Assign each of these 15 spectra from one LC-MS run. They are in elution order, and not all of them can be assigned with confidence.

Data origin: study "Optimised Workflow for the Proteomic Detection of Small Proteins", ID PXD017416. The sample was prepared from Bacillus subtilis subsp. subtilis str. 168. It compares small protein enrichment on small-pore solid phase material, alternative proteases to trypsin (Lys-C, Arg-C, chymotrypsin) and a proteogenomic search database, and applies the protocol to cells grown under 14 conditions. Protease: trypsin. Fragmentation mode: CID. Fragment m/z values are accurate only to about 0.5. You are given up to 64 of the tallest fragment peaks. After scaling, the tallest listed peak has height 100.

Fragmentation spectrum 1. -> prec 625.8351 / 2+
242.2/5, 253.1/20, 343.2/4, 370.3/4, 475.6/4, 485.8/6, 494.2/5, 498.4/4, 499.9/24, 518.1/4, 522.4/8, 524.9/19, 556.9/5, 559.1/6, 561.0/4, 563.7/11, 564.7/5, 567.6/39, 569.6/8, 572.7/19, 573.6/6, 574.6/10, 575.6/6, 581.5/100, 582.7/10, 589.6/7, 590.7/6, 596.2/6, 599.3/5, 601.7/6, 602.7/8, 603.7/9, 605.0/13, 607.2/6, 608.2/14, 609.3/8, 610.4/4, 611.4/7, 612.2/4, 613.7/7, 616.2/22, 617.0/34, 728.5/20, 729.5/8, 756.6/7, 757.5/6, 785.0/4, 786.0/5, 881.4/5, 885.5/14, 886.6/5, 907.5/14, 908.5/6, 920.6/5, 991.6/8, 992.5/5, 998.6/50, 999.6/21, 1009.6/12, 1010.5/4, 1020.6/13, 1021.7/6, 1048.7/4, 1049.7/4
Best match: LKQKEEEIYA [very strong]
PTMs: none
Molecular formula: C56H91N13O19
Protein match: Anthranilate phosphoribosyltransferase (trpD, P03947)
Protein's organism: Bacillus subtilis
Precursor neutral mass: 1249.656 Da
Order taken from the database: none
Peak annotations:
| m/z | ion |
|---|---|
| 242.2 | b2 |
| 253.1 | y2 |
| 370.3 | b3 |
| 498.4 | b4 |
| 499.9 | b8^2 |
| 569.6 | y9^2 |
| 581.5 | b9^2 |
| 617.0 | parent-H2O^2 |
| 728.5 | a6 |
| 756.6 | b6 |
| 881.4 | y7 |
| 885.5 | b7 |
| 886.6 | b7 isotope |
| 991.6 | y8-H2O |
| 998.6 | b8 |
| 999.6 | b8 isotope |
| 1009.6 | y8 |
| 1010.5 | y8 isotope |

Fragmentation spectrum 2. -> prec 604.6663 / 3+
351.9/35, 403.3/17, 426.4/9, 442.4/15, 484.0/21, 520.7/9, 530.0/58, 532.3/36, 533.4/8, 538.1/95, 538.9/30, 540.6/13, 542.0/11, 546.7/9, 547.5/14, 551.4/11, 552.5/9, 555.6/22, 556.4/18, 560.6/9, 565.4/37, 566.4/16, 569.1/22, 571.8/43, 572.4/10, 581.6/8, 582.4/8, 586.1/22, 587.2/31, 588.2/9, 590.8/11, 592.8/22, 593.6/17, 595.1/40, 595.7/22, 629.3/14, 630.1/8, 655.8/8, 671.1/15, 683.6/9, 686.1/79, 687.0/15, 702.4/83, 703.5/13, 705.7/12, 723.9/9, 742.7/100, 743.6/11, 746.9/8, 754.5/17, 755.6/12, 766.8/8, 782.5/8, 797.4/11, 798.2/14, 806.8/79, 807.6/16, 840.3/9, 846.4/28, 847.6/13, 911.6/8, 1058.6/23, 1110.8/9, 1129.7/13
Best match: VTKILKAPDGSPSDVER [very strong]
PTMs: none
Molecular formula: C78H134N22O27
Protein match: Sulfite reductase [NADPH] hemoprotein beta-component (cysI, O32213)
Protein's organism: Bacillus subtilis
Precursor neutral mass: 1810.977 Da
Order taken from the database: G10-S11, P12-D14, V15-R17
Peak annotations:
| m/z | ion |
|---|---|
| 351.9 | y6^2 |
| 403.3 | y3 |
| 426.4 | b8^2 |
| 442.4 | b4 |
| 484.0 | b9^2 |
| 530.0 | y10^2 |
| 538.1 | y15^3 |
| 565.4 | y11^2 |
| 571.8 | y16^3 |
| 629.3 | y12^2 |
| 683.6 | b6 |
| 686.1 | y13^2 |
| 702.4 | y6 |
| 703.5 | y6 isotope |
| 705.7 | b14^2 |
| 742.7 | y14^2 |
| 754.5 | b7 |
| 806.8 | y15^2 |
| 846.4 | y8 |
| 1058.6 | y10 |
| 1110.8 | b11 |
| 1129.7 | y11 |

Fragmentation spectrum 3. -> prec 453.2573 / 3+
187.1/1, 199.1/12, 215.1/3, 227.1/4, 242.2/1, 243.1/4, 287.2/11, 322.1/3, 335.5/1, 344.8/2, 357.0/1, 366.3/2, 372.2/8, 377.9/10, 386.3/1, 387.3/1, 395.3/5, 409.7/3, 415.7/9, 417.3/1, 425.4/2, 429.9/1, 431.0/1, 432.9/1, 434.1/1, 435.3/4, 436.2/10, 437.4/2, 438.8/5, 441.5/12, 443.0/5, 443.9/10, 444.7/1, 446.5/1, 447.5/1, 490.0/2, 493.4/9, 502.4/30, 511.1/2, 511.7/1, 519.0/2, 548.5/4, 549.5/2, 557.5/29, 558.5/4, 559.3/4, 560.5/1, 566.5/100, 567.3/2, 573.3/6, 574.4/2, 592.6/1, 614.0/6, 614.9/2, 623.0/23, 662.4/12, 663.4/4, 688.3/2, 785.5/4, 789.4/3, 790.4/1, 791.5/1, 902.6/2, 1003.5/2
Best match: LLKTLTDHNFR [very strong]
PTMs: none
Molecular formula: C61H100N18O17
Protein match: Cyclic di-AMP receptor A (darA, P37538)
Protein's organism: Bacillus subtilis
Precursor neutral mass: 1356.750 Da
Order taken from the database: T4-L5, F10-R11
Peak annotations:
| m/z | ion |
|---|---|
| 199.1 | a2 |
| 227.1 | b2 |
| 287.2 | y4^2 |
| 322.1 | y2 |
| 344.8 | y5^2 |
| 372.2 | y9-H2O^3 or y9-NH3^3 |
| 377.9 | y9^3 |
| 415.7 | y10^3 |
| 436.2 | y3 |
| 493.4 | y8-H2O^2 |
| 502.4 | y8^2 |
| 557.5 | y9-H2O^2 |
| 566.5 | y9^2 |
| 573.3 | y4 |
| 574.4 | y4 isotope |
| 623.0 | y10^2 |
| 688.3 | y5 |
| 785.5 | b7 |
| 789.4 | y6 |
| 790.4 | y6 isotope |

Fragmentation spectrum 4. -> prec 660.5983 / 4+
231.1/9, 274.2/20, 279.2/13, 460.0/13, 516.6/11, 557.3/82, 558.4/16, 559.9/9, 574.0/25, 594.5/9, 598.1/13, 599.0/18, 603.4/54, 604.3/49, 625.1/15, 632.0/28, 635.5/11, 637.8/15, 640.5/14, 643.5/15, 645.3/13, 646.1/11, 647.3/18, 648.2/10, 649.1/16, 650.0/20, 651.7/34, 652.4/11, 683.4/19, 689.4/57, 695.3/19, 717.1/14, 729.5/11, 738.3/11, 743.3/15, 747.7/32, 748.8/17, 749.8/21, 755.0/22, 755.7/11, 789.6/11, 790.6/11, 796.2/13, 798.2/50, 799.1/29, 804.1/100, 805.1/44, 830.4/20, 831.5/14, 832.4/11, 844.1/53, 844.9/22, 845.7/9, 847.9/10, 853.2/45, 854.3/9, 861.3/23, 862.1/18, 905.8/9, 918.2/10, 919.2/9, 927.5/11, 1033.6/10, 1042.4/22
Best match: DGKPYIGRHPEDSRILFAAGHFR [weak]
Precursor neutral mass: 2638.364 Da
Peak annotations:
| m/z | ion |
|---|---|
| 460.0 | y8^2 |
| 594.5 | y10^2 |
| 637.8 | y11^2 |
| 683.4 | b12^2 |
| 695.3 | y12^2 |
| 918.2 | b16^2 |

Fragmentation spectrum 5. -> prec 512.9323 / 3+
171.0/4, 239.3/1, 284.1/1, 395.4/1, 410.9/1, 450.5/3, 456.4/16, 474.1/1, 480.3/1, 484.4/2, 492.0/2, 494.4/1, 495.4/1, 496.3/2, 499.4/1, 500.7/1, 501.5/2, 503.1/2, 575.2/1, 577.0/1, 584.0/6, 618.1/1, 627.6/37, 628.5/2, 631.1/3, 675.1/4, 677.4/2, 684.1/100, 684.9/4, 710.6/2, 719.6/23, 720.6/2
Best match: VALSQAEQFMKER [very strong]
PTMs: none
Molecular formula: C66H109N19O21S
Protein match: Bifunctional protein GlmU (glmU, P14192)
Protein's organism: Bacillus subtilis
Precursor neutral mass: 1535.775 Da
Order taken from the database: Q5-A6, E7-R13
Peak annotations:
| m/z | ion |
|---|---|
| 171.0 | b2 |
| 456.4 | y11^3 |
| 484.4 | y7^2 |
| 584.0 | y9^2 |
| 627.6 | y10^2 |
| 684.1 | y11^2 |
| 719.6 | y12^2 |

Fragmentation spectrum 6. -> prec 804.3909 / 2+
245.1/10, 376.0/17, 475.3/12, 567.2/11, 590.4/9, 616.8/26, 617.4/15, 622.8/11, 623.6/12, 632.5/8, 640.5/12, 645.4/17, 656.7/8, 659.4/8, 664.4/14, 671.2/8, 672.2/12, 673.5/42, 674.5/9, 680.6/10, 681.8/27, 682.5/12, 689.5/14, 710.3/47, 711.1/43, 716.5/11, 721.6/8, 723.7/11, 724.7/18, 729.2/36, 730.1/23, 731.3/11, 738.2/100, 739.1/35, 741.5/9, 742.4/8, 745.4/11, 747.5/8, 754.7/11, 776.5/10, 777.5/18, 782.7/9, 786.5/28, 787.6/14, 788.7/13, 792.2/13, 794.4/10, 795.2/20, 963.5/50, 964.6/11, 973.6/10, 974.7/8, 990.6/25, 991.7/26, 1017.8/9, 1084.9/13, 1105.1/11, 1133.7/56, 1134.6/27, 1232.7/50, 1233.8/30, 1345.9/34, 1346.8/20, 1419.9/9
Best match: MVEGTARSMGIVIED [very strong]
PTMs: none
Molecular formula: C66H114N18O24S2
Protein match: Large ribosomal subunit protein uL11 (rplK, Q06796)
Protein's organism: Bacillus subtilis
Precursor neutral mass: 1606.767 Da
Order taken from the database: M1-V2, E3-R7, G10-I11
Peak annotations:
| m/z | ion |
|---|---|
| 245.1 | y2-H2O |
| 376.0 | y3 |
| 475.3 | y4 |
| 645.4 | y6 |
| 673.5 | b13^2 |
| 689.5 | y13^2 |
| 738.2 | b14^2 |
| 745.4 | b7 |
| 776.5 | y7 |
| 963.5 | b9 |
| 964.6 | b9 isotope |
| 1133.7 | b11 |
| 1134.6 | b11 isotope |
| 1232.7 | b12 |
| 1233.8 | b12 isotope |
| 1345.9 | b13 |
| 1346.8 | b13 isotope |

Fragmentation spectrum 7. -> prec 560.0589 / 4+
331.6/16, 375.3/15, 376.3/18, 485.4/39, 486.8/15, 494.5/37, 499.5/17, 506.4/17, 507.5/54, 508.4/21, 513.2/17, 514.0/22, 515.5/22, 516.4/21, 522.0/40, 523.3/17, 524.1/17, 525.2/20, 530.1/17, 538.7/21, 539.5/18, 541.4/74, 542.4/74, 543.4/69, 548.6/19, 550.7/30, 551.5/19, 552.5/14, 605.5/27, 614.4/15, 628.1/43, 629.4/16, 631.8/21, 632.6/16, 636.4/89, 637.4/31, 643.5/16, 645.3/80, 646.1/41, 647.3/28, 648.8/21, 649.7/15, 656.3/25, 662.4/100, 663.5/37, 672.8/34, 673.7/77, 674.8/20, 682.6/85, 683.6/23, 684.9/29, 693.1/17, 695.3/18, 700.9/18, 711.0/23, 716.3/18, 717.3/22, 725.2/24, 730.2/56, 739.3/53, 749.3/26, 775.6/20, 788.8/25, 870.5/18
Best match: RTIGLAHVADLDTIVPFDKR [very weak]
Precursor neutral mass: 2236.206 Da
Peak annotations:
| m/z | ion |
|---|---|
| 375.3 | b7^2 |
| 541.4 | b5 |
| 631.8 | b12^2 |
| 662.4 | y5 |
| 663.5 | y5 isotope |
| 682.6 | b13^2 |
| 739.3 | b14^2 |
| 788.8 | b15^2 |

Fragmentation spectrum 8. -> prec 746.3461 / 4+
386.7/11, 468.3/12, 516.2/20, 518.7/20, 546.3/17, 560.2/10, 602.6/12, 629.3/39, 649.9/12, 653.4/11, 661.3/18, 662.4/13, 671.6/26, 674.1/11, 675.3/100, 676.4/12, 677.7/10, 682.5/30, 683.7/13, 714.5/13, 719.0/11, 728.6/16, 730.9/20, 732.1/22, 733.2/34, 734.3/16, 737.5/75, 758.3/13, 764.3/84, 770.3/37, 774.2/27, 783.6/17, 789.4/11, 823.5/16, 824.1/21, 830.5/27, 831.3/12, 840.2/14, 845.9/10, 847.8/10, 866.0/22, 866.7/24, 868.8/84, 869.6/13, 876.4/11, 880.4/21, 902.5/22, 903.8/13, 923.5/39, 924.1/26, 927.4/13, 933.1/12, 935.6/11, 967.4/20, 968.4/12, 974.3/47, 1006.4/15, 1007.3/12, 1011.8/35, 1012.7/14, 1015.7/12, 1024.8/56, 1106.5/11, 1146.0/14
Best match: C[+57.0215]RNDEPYTTDAINEITEQMNQLAKK [strong]
PTMs: carbamidomethylation on C1
Molecular formula: C123H200N36O46S2
Protein match: Uncharacterized protein YpbS (ypbS, P54160)
Protein's organism: Bacillus subtilis
Precursor neutral mass: 2981.355 Da
Order taken from the database: C1-D4, N13-E17, Q18-K25
Peak annotations:
| m/z | ion |
|---|---|
| 386.7 | b6^2 |
| 468.3 | b7^2 |
| 518.7 | b8^2 |
| 546.3 | b4 |
| 675.3 | b5 |
| 676.4 | b5 isotope |
| 719.0 | b12^2 |
| 770.3 | y20^3 |
| 774.2 | y13^2 |
| 830.5 | y14^2 |
| 866.0 | y15^2 |
| 923.5 | y16^2 |
| 974.3 | y17^2 |
| 1011.8 | b17^2 |
| 1024.8 | y18^2 |

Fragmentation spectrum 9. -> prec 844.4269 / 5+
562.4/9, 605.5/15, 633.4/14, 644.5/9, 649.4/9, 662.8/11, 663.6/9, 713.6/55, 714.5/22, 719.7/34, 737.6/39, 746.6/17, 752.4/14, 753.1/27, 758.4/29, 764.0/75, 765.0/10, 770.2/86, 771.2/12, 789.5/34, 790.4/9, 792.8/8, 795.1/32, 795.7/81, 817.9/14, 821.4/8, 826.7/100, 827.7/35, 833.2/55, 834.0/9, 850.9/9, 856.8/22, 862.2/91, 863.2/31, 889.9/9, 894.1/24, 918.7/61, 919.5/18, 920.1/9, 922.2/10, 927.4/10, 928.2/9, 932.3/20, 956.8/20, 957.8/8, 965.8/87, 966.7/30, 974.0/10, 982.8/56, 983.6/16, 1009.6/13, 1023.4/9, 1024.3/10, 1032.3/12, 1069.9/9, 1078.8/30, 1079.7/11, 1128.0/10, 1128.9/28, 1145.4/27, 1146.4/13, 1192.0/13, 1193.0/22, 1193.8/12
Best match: KNQLINEFKTHESDTGSPEVQIAILTDSINNLNEHLR [strong]
PTMs: none
Molecular formula: C181H293N53O63
Protein match: Small ribosomal subunit protein uS15 (rpsO, P21473)
Protein's organism: Bacillus subtilis
Precursor neutral mass: 4217.098 Da
Order taken from the database: K1-G16, P18-E19, A23-I24, L25-I29, N30-R37
Peak annotations:
| m/z | ion |
|---|---|
| 719.7 | b19^3 |
| 764.0 | y20^3 |
| 770.2 | y13^2 |
| 795.1 | b21^3 |
| 862.2 | y15^2 |
| 918.7 | y16^2 |
| 922.2 | b16^2 |
| 965.8 | b26^3 or b17^2 |
| 982.8 | y17^2 |
| 1009.6 | y8 |
| 1032.3 | y18^2 |
| 1078.8 | b19^2 |
| 1128.0 | b20^2 |
| 1145.4 | y20^2 |
| 1192.0 | b21^2 |

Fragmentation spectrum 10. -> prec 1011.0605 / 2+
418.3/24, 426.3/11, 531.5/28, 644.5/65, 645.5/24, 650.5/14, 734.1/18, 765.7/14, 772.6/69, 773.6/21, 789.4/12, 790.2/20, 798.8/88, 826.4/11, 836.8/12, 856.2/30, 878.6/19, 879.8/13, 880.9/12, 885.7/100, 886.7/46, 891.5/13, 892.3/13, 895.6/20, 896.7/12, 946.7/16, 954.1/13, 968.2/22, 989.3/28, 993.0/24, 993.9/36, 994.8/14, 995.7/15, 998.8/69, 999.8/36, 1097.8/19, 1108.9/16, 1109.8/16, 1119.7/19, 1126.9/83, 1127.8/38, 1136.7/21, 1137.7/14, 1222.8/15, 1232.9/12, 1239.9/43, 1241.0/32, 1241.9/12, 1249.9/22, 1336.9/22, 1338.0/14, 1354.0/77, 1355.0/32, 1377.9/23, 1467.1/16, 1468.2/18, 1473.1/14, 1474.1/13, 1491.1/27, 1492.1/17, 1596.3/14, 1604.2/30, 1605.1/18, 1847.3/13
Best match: [-17.0265]-QKADELNLQILKLINER [very strong]
PTMs: cyclisation to pyroglutamate on the N-terminus
Molecular formula: C89H153N25O28
Protein match: Protein AroA(G) (aroA, P39912)
Protein's organism: Bacillus subtilis
Precursor neutral mass: 2020.106 Da
Order taken from the database: Q1-A3, N15-E16
Peak annotations:
| m/z | ion |
|---|---|
| 418.3 | y3 |
| 426.3 | b4 |
| 531.5 | y4 |
| 644.5 | y5 |
| 645.5 | y5 isotope |
| 650.5 | b6-H2O |
| 734.1 | y12^2 |
| 772.6 | y6 |
| 773.6 | y6 isotope |
| 798.8 | y13^2 |
| 856.2 | y14^2 |
| 878.6 | b8-NH3 |
| 879.8 | b8-NH3 isotope |
| 885.7 | y7 |
| 886.7 | y7 isotope |
| 895.6 | b8 |
| 896.7 | b8 isotope |
| 998.8 | y8 |
| 999.8 | y8 isotope |
| 1119.7 | b10-NH3 |
| 1126.9 | y9 |
| 1127.8 | y9 isotope |
| 1136.7 | b10 |
| 1137.7 | b10 isotope |
| 1239.9 | y10 |
| 1241.0 | y10 isotope |
| 1249.9 | b11 |
| 1354.0 | y11 |
| 1355.0 | y11 isotope |
| 1377.9 | b12 |
| 1467.1 | y12 |
| 1468.2 | y12 isotope |
| 1473.1 | b13-H2O |
| 1474.1 | b13-H2O isotope |
| 1491.1 | b13 |
| 1492.1 | b13 isotope |
| 1604.2 | b14 |
| 1605.1 | b14 isotope |
| 1847.3 | b16 |

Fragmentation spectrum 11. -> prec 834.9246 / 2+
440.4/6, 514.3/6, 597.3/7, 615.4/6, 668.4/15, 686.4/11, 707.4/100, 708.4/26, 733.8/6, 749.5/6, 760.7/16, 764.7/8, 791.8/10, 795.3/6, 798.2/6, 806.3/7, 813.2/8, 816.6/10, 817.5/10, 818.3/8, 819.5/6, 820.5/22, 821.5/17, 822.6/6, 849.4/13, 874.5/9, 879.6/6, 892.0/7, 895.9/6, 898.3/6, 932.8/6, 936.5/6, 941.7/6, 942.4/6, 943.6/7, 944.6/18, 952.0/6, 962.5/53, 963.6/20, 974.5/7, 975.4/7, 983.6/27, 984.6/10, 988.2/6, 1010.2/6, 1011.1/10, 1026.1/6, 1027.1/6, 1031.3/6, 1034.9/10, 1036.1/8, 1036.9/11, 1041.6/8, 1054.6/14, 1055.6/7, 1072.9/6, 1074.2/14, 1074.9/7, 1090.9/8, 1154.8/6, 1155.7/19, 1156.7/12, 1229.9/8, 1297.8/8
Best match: QDKTFSAALKM[+15.9949]NNGK [very weak]
Precursor neutral mass: 1667.835 Da
Peak annotations:
| m/z | ion |
|---|---|
| 707.4 | y6 or b6 |
| 820.5 | y7 |
| 849.4 | b8 |
| 874.5 | y8-NH3 |
| 962.5 | y9 |
| 963.6 | y9 isotope |
| 1297.8 | y12 |

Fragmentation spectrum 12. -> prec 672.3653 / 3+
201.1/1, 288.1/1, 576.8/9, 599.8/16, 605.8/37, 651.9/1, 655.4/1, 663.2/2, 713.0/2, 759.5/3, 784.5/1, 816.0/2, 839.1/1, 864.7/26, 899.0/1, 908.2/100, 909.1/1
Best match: TVSPLDIDTIIASVEKTGR [weak]
Precursor neutral mass: 2014.074 Da
Peak annotations:
| m/z | ion |
|---|---|
| 201.1 | b2 |
| 576.8 | y16^3 |
| 599.8 | y17-H2O^3 |
| 605.8 | y17^3 |
| 864.7 | y16^2 |
| 908.2 | y17^2 |

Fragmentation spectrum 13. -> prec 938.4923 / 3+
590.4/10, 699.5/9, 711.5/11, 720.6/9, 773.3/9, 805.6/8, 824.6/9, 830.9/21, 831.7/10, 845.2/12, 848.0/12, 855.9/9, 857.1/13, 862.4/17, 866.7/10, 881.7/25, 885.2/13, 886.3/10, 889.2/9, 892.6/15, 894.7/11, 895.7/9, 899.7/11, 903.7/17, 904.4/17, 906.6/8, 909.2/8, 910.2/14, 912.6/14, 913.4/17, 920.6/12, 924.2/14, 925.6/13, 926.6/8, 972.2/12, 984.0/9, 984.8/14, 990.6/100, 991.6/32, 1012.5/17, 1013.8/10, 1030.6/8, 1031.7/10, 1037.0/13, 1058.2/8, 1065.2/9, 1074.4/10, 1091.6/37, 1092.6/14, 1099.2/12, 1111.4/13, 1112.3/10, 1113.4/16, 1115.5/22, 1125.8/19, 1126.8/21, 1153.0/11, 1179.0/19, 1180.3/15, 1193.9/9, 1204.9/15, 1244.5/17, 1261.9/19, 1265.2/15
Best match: TAIGDIEKAILKADLGLTPTSDGNMIR [strong]
PTMs: none
Molecular formula: C121H209N33O41S
Protein match: Ribosome-recycling factor (frr, P81101)
Protein's organism: Bacillus subtilis
Precursor neutral mass: 2812.455 Da
Order taken from the database: T1-D5, I6-A9, K12-D14, P19-D22, G23-R27
Peak annotations:
| m/z | ion |
|---|---|
| 590.4 | y5 |
| 720.6 | b14^2 |
| 805.6 | b16^2 |
| 845.2 | y16^2 |
| 862.4 | b17^2 |
| 899.7 | b9 |
| 912.6 | b18^2 |
| 990.6 | y9 |
| 991.6 | y9 isotope |
| 1091.6 | y10 |
| 1092.6 | y10 isotope |
| 1125.8 | b11 |
| 1179.0 | y22^2 |
| 1204.9 | y11 |
| 1261.9 | y12 |

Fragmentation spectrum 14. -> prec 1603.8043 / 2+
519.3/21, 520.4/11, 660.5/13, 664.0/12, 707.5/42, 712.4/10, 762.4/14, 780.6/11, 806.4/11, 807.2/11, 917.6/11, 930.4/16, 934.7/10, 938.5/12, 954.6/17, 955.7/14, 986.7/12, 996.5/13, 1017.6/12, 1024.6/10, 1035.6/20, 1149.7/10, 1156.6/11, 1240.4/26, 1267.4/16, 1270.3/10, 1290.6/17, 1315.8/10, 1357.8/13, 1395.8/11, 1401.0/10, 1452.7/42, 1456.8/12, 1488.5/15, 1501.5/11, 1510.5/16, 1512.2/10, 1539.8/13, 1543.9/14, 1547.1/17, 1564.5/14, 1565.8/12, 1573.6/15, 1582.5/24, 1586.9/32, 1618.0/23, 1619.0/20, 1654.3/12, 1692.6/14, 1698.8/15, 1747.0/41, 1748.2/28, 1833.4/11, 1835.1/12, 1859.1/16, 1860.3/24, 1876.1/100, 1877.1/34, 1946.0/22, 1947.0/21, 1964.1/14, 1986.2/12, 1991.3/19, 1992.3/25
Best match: GMDIVIVTTANTDEEARELLTQVGMPFQK [very strong]
PTMs: none
Molecular formula: C138H228N36O47S2
Protein match: Large ribosomal subunit protein uL5 (rplE, P12877)
Protein's organism: Bacillus subtilis
Precursor neutral mass: 3205.594 Da
Order taken from the database: G1-D3, V5-V7, T8-D13, R17-E18, Q22-V23, G24-M25, P26-K29
Peak annotations:
| m/z | ion |
|---|---|
| 519.3 | y4 |
| 707.5 | y6 |
| 917.6 | y8-NH3 |
| 934.7 | y8 |
| 938.5 | y16^2 |
| 1017.6 | y9-H2O |
| 1035.6 | y9 |
| 1240.4 | y22^2 |
| 1395.8 | y25^2 |
| 1452.7 | y26^2 |
| 1547.1 | y13 |
| 1618.0 | y14 |
| 1619.0 | y14 isotope |
| 1747.0 | y15 |
| 1748.2 | y15 isotope |
| 1876.1 | y16 |
| 1877.1 | y16 isotope |
| 1946.0 | b18 |
| 1947.0 | b18 isotope |

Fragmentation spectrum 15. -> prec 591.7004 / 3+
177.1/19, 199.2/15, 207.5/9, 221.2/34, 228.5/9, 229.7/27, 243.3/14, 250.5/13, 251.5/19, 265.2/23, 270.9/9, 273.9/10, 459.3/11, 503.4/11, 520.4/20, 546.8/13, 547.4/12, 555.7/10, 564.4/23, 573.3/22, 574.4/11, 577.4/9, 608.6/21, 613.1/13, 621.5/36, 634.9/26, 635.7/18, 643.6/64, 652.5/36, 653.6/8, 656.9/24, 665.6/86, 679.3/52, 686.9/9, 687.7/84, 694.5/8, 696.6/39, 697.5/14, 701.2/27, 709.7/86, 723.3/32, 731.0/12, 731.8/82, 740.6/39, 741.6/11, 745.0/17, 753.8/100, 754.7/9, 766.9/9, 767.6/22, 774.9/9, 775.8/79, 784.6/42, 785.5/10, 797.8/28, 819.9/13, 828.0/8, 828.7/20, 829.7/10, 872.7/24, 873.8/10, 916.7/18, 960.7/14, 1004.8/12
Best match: none found
Precursor neutral mass: 1772.079 Da